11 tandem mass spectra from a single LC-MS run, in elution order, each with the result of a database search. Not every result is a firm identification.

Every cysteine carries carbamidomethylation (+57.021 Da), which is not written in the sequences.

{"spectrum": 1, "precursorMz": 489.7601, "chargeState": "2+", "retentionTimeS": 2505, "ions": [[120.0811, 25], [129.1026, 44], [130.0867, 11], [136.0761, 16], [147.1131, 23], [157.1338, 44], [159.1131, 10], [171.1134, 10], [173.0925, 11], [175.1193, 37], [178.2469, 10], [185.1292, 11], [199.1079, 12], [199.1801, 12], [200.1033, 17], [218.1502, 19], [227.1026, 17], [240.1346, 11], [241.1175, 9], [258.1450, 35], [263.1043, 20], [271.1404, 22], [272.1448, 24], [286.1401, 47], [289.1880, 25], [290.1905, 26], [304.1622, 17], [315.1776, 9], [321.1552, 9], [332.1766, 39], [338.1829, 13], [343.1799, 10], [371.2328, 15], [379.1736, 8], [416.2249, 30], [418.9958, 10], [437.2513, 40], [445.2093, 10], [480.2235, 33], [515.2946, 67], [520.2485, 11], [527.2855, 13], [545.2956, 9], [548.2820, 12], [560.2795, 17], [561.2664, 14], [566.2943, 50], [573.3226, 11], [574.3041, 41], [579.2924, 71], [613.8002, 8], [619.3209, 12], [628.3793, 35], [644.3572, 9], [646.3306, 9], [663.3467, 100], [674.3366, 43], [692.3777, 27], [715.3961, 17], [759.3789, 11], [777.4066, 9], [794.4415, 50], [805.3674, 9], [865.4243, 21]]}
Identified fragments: 147.11 [y1 +K] | 574.30 [y6] | 865.42 [y9 +GSF] | 171.11 [b2 +IG] | 258.15 [b3 +S] | 129.10 [y1-18] | 130.09 [y1-17] | 240.13 [b3-18] | 120.08 [imm(F)]
Top candidate: IGSFPGAAMK, likely

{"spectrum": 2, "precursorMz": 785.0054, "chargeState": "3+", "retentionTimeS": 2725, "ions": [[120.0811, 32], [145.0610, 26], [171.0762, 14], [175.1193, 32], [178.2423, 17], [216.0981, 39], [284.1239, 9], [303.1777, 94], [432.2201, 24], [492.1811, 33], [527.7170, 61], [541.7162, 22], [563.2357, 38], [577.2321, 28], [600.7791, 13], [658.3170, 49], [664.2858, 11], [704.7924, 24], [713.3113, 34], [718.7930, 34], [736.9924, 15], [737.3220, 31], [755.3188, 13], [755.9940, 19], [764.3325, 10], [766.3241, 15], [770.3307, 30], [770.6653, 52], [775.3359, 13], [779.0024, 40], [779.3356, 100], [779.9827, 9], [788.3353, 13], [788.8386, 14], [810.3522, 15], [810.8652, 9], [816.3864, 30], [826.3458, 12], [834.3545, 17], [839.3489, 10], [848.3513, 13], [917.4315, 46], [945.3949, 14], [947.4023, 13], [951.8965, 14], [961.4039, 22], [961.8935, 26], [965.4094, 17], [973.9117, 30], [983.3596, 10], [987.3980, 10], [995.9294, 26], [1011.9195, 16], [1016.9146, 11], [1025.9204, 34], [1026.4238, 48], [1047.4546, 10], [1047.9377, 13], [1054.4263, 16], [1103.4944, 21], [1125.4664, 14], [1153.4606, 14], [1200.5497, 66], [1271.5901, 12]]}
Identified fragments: no ion series assigned
Top candidate: unidentified

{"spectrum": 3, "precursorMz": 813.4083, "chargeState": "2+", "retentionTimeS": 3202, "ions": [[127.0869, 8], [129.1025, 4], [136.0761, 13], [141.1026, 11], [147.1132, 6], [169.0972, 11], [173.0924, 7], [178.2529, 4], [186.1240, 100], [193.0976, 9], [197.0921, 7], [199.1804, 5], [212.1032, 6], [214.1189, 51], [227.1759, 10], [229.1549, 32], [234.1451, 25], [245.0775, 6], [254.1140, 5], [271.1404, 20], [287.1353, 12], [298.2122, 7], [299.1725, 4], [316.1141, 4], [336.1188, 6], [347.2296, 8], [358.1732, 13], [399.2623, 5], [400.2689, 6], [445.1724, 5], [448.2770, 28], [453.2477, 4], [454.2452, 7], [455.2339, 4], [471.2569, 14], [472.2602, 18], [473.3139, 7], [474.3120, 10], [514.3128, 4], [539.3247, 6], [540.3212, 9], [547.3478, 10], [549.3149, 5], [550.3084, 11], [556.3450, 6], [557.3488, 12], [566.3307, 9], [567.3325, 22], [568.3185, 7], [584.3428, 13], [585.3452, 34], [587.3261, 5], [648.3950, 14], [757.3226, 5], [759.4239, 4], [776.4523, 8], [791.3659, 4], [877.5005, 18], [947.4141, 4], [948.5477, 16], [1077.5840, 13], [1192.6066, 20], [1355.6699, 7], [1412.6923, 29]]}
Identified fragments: 147.11 [y1 +K] | 234.15 [y2 +S] | 347.23 [y3 +I] | 448.28 [y4 +T] | 547.35 [y5 +V] | 648.40 [y6 +T] | 776.45 [y7 +Q] | 877.50 [y8 +T] | 1077.58 [y10 +EA] | 1192.61 [y11 +D] | 1355.67 [y12 +Y] | 1412.69 [y13 +G] | 214.12 [b2 +NV] | 271.14 [b3 +G] | 129.10 [y1-18] | 759.42 [y7-17] | 197.09 [b2-17] | 254.11 [b3-17] | 186.12 [a2] | 173.09 [AT internal] | 245.08 [DE internal] | 316.11 [DEA internal] | 336.12 [GYD internal] | 136.08 [imm(Y)]
Top candidate: NVGYDEATQTVTISK, near certain
Residues the ladder does not order: N1-V2, E6-A7

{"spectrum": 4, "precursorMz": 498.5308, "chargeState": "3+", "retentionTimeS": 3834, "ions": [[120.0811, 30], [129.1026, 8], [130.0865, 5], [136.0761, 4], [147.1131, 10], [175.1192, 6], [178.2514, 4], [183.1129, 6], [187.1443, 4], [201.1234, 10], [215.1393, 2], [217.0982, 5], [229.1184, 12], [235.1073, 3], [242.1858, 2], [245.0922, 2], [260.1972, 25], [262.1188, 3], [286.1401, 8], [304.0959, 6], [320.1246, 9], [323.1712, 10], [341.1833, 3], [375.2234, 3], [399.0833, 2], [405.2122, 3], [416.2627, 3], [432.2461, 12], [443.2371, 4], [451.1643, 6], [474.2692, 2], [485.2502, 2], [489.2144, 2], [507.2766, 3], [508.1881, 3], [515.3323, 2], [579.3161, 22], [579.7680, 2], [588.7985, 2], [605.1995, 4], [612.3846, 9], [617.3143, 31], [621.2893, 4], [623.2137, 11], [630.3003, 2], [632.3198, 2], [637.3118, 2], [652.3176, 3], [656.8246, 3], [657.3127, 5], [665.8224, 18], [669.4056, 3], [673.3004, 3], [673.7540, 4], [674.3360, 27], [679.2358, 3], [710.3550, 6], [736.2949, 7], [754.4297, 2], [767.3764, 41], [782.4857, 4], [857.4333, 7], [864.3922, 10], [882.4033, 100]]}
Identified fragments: 147.11 [y1 +K] | 673.75 [y11^2] | 262.12 [b2 +FN] | 474.27 [b4 +IV] | 129.10 [y1-18] | 130.09 [y1-17] | 489.21 [y4-18] | 245.09 [b2-17] | 120.08 [imm(F)]
Top candidate: FNIVNDMDEACK with a potassium ion in place of a proton (+37.956 Da) (unlocalised), toss-up

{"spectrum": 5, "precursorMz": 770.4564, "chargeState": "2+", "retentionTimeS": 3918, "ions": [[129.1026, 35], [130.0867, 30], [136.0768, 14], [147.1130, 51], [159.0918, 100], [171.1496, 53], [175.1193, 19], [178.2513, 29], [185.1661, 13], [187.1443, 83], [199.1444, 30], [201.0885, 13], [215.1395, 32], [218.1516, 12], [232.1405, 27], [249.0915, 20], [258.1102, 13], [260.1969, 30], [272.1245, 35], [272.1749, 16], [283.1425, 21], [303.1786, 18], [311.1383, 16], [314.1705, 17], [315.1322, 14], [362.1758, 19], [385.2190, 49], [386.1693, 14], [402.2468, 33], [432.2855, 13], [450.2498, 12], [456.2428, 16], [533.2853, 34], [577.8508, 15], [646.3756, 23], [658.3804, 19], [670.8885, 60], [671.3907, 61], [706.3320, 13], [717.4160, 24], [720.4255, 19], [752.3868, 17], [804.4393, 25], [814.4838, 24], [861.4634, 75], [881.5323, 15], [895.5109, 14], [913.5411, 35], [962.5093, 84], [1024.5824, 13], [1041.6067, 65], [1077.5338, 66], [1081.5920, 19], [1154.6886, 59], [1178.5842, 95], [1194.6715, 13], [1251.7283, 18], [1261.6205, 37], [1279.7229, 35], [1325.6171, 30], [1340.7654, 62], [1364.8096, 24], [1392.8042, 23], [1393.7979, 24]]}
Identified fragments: 147.11 [y1 +K] | 260.20 [y2 +L] | 432.29 [y4 +TA] | 658.38 [y6 +PE] | 814.48 [y7 +R] | 913.54 [y8 +V] | 1041.61 [y9 +Q] | 1154.69 [y10 +L] | 577.85 [y10^2] | 1340.77 [y11 +W] | 670.89 [y11^2] | 720.43 [y12^2 +V] | 199.14 [b2 +VV] | 385.22 [b3 +W] | 881.53 [b7] | 1279.72 [b11] | 1392.80 [b12 +L] | 129.10 [y1-18] | 130.09 [y1-17] | 1024.58 [y9-17] | 171.15 [a2] | 1251.73 [a11] | 1364.81 [a12] | 159.09 [imm(W)] | 671.39 [y11^2 iso1] | 1393.80 [b12 iso1]
Top candidate: VVWLQVRPETALK picked at isotope +1, near certain
Residues the ladder does not order: P8-E9, T10-A11

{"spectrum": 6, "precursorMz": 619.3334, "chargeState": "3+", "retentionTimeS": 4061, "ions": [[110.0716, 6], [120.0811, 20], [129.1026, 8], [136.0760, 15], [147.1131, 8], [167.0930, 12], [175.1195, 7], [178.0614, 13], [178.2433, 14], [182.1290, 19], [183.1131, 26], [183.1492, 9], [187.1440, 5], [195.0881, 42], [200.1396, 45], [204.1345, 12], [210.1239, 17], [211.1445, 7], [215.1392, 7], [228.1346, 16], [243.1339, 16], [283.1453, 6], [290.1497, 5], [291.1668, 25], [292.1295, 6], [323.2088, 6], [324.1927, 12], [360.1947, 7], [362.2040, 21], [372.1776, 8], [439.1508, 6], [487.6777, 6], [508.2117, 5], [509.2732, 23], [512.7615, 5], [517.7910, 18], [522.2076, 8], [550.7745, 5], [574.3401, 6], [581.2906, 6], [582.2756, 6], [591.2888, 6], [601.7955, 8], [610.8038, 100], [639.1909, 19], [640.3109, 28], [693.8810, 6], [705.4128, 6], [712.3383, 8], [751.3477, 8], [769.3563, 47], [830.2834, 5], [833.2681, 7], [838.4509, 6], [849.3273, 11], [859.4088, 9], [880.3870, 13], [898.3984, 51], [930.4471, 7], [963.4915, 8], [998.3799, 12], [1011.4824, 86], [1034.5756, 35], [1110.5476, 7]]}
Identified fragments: 175.12 [y1 +R] | 838.45 [y8] | 1034.58 [y10 +PV] | 517.79 [y10^2] | 574.34 [y11^2 +I] | 290.15 [b3 +AAF] | 509.27 [y10-17^2] | 693.88 [y13-17^2] | 110.07 [imm(H)] | 120.08 [imm(F)] | 136.08 [imm(Y)]
Top candidate: AAFYQQIPVGHVEAGLR, toss-up

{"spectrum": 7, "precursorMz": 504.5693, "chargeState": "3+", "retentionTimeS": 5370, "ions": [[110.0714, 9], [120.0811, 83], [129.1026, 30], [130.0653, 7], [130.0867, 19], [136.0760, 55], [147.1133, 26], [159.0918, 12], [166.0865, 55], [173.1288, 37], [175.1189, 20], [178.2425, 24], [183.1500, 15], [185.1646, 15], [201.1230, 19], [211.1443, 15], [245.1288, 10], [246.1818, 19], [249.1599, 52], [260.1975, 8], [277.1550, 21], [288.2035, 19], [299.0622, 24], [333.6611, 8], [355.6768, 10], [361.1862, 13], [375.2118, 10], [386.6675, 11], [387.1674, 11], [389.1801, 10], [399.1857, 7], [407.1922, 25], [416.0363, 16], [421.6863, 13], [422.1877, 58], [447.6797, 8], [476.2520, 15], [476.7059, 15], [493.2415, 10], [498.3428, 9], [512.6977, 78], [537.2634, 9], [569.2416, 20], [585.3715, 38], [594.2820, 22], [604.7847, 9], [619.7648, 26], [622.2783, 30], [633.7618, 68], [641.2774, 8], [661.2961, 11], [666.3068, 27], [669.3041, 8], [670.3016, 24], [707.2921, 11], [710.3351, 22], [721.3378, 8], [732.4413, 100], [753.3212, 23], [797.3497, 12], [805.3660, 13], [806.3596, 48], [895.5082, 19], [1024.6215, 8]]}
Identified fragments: 147.11 [y1 +K] | 246.18 [y2 +V] | 641.28 [y5 +D[Cation:Ca]LE] | 604.78 [y10^2] | 670.30 [y11^2 +M] | 129.10 [y1-18] | 130.09 [y1-17] | 661.30 [y11-18^2] | 159.09 [imm(W)]
Top candidate: ATMGINPWDLEVK, carrying a calcium ion in place of two protons (+37.947 Da) at an undetermined site, toss-up

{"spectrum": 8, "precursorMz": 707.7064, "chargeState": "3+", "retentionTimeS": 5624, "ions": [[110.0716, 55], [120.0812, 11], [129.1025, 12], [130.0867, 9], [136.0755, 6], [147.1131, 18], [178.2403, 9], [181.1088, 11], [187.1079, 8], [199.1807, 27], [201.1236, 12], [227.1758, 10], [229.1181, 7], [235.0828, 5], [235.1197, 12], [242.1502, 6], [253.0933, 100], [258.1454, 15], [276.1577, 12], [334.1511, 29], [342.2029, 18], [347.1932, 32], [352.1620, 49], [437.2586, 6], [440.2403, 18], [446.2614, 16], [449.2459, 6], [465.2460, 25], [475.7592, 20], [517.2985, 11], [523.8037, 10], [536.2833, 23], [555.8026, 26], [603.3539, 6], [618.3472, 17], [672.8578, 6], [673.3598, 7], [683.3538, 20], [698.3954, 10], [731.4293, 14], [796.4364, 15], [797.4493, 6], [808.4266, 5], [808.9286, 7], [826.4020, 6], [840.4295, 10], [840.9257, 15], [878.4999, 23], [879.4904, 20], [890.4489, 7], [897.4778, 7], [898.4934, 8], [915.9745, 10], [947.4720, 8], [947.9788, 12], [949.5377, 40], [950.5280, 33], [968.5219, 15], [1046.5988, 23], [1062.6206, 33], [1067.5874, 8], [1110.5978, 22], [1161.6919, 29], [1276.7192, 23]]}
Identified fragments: 1110.60 [y10] | 555.80 [y10^2] | 672.86 [y12^2 +PH] | 840.43 [y15^2 +GFM] | 947.47 [y17^2 +DV] | 227.18 [b2 +LL] | 342.20 [b3 +D] | 1046.60 [y10-64] | 523.80 [y10-64^2] | 808.43 [y15-64^2] | 199.18 [a2] | 110.07 [imm(H)] | 120.08 [imm(F)] | 673.36 [y12^2 iso1] | 808.93 [y15-64^2 iso1] | 840.93 [y15^2 iso1] | 947.98 [y17^2 iso1]
Top candidate: LLDVGFMPHPPIM[Oxidation]VPEVGR picked at isotope +1, toss-up

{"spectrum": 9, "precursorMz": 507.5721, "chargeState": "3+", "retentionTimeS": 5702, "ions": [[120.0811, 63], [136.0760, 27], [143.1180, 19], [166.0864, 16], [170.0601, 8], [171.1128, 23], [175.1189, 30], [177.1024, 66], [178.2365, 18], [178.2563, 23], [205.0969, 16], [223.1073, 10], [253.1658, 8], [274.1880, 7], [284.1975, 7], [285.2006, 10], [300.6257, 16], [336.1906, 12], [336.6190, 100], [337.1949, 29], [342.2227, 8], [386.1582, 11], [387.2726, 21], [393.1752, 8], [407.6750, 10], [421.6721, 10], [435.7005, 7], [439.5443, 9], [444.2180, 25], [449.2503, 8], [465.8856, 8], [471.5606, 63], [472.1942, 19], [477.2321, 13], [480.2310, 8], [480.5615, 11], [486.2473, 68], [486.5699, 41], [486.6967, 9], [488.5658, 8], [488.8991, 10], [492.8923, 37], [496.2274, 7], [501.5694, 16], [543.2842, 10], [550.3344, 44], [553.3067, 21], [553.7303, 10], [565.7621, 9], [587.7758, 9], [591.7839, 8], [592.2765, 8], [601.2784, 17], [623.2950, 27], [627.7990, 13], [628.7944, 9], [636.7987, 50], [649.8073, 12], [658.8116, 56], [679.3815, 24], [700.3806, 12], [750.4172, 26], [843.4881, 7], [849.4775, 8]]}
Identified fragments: 175.12 [y1 +R] | 274.19 [y2 +V] | 387.27 [y3 +L] | 550.33 [y4 +Y] | 679.38 [y5 +E] | 750.42 [y6 +A] | 849.48 [y7 +V] | 587.78 [y10^2 +ATD[Cation:Ca]] | 623.30 [y11^2 +A] | 658.81 [y12^2 +A] | 439.54 [y12^3] | 488.57 [y13^3 +F] | 205.10 [b2 +GF] | 649.81 [y12-18^2] | 177.10 [a2] | 501.57 [prec-18^3] | 477.23 [AEYL internal] | 120.08 [imm(F)] | 136.08 [imm(Y)] | 488.90 [y13^3 iso1]
Top candidate: GFAAATDVAEYLVR with a calcium ion in place of two protons (+37.947 Da); the site is not settled, very likely

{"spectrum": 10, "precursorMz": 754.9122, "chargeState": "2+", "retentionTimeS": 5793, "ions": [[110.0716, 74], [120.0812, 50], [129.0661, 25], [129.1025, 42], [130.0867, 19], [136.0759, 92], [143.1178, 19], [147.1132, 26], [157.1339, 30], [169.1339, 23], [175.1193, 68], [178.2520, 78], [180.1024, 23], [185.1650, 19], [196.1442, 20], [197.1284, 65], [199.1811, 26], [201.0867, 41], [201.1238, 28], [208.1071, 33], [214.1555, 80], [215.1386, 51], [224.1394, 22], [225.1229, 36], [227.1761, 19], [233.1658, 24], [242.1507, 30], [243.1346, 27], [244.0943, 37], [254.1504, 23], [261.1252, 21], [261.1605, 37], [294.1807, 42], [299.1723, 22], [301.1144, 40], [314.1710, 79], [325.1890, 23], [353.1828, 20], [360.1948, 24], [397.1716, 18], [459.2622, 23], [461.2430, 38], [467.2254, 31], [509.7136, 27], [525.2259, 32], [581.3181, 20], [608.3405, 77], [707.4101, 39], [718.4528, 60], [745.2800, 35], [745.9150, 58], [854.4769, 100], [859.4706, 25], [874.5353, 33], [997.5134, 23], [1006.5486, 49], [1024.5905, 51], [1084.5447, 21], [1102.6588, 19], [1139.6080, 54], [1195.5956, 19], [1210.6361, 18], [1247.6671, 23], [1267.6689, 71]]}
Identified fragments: 147.11 [y1 +K] | 294.18 [y2 +F] | 608.34 [y6] | 707.41 [y7 +V] | 854.48 [y8 +F] | 1024.59 [y10 +GI] | 1139.61 [y11 +D] | 1210.64 [y12 +A] | 1267.67 [y13 +G] | 242.15 [b2 +QL] | 299.17 [b3 +G] | 129.10 [y1-18] | 130.09 [y1-17] | 224.14 [b2-18] | 225.12 [b2-17] | 353.18 [b4-17] | 467.23 [b5-18] | 525.23 [b6-17] | 1084.54 [b12-18] | 214.16 [a2] | 745.92 [prec-18^2] | 244.09 [GAD internal] | 301.11 [GADG internal] | 120.08 [imm(F)]
Top candidate: QLGADGIFVGSGIFK, near certain
Residues the ladder does not order: Q1-L2, G6-I7, G10-I13

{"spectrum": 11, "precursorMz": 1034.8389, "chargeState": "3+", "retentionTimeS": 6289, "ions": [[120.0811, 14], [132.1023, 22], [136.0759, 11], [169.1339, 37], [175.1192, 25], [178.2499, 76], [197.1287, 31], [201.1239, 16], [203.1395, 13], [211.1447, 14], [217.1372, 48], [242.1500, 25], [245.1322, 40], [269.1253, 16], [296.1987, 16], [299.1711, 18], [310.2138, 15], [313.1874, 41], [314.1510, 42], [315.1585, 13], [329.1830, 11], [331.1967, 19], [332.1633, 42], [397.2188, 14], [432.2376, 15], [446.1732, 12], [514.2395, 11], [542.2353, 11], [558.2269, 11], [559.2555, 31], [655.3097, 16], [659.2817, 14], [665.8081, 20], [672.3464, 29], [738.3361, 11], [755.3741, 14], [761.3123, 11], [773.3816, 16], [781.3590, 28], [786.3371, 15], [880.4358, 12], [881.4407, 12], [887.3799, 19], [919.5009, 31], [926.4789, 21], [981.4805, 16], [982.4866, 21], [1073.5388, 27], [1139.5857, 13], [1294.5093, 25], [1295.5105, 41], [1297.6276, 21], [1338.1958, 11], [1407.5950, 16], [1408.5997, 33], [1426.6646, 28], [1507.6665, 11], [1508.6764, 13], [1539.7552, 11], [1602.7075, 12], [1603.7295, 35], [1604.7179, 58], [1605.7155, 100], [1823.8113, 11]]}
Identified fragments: 132.10 [y1 +L] | 203.14 [y2 +A] | 331.20 [y3 +Q] | 245.13 [b2 +IM] | 559.26 [b5 +ENA] | 672.35 [b6 +L] | 773.38 [b7 +T] | 313.19 [y3-18] | 655.31 [b6-17] | 755.37 [b7-18] | 1426.66 [b13-17] | 217.14 [a2]
Top candidate: IMENALTSNNNQIDAVVASNDSTAGGAIQAL, toss-up

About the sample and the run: Sample from Moorella thermoacetica ATCC 39073. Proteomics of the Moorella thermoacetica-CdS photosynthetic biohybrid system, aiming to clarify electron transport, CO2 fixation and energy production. Experimental condition: strain: ATCC 39073. Digestion protease: trypsin. Instrument and fragmentation method: Orbitrap Fusion Lumos, HCD.